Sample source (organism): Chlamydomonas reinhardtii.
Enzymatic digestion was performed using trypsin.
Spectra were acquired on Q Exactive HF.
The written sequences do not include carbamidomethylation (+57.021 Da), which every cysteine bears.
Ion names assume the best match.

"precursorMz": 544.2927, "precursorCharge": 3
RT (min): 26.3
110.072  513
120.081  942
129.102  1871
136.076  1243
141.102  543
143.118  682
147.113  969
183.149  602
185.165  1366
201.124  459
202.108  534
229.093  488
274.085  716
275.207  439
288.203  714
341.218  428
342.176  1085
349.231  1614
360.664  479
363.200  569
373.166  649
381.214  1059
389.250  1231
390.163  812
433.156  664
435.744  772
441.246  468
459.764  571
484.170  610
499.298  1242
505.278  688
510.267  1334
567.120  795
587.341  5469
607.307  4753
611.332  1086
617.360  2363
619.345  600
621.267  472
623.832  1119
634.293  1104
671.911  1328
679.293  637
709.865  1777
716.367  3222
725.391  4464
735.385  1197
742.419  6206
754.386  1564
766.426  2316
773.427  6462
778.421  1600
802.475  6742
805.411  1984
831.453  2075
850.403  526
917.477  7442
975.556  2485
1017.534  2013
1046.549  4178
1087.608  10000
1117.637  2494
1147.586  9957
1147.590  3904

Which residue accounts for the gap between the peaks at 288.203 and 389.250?
A gap of 101.047 fits threonine (T), residue mass 101.048.

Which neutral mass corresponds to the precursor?
The value is 1629.856 Da, the product of (m/z − 1.00728) and 3.

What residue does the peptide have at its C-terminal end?
Arginine (R)

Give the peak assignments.
288.203 y2, 389.250 y3, 617.360 y5, 802.475 y7, 1046.549 y9, 1147.590 y10, 623.832 y11++, 709.865 y13++, 185.165 a2

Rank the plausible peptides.
- VIGDVTEDGKLDTLR - high, 99%

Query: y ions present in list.
y2, y3, y5, y7, y9, y10, y11 and y13.

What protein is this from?
GMP synthase [glutamine-hydrolyzing] (CHLRE_02g092900v5, Q84UB2), residues 421 to 435.

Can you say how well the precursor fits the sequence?
With a calculated m/z of 544.2931, the error comes to -0.7 ppm.